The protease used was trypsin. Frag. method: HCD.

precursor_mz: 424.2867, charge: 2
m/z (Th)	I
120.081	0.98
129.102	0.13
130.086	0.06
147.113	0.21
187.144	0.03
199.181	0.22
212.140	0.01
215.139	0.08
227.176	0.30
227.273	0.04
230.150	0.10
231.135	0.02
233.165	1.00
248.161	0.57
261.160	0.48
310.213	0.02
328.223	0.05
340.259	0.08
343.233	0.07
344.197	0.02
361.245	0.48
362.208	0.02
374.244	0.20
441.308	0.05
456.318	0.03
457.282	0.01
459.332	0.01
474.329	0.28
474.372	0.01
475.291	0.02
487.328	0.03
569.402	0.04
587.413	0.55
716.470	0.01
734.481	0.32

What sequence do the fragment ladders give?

The 2+ precursor ion, m/z 424.2867, has neutral mass 846.559 Da.

y series from the C-terminal end, starting value H2O + H+ (19.018):
y1 147.113: +128.095 = K
y2 248.161: +101.048 = T
y3 361.245: +113.084 = L/I
y4 474.329: +113.084 = L/I
y5 587.413: +113.084 = L/I
y6 734.481: +147.068 = F
What is left from the last y ion to MH+: 113.09 = L/I

b ladder (N-terminus first), start = proton (1.007):
b2 261.160: +260.153 = a gap (could be F + L/I, in either order)
b3 374.244: +113.084 = L/I
b4 487.328: +113.084 = L/I
MH+ minus water minus the last b ion: 342.23 = an unresolved gap

Sequence matched: LFLILTK (theoretical mass 846.558 Da). Note that the steps do not separate L from I.

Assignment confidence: firm
Matched peaks: 233.165 is a2, 120.081 is imm(F), 248.161 is y2, 587.413 is y5, 361.245 is y3, 261.160 is b2, 734.481 is y6, 227.176 is int. LI, 474.329 is y4, 199.181 is int. LI-CO, 147.113 is y1, 374.244 is b3, 129.102 is y1-H2O, 230.150 is y2-H2O, 340.259 is int. LIL, 215.139 is int. LT, 343.233 is y3-H2O, 130.086 is y1-NH3, 441.308 is int. LILT, 328.223 is int. ILT, 569.402 is y5-H2O, 487.328 is b4, 456.318 is y4-H2O, 187.144 is int. LT-CO, 310.213 is int. ILT-H2O, 231.135 is y2-NH3, 716.470 is y6-H2O, 459.332 is a4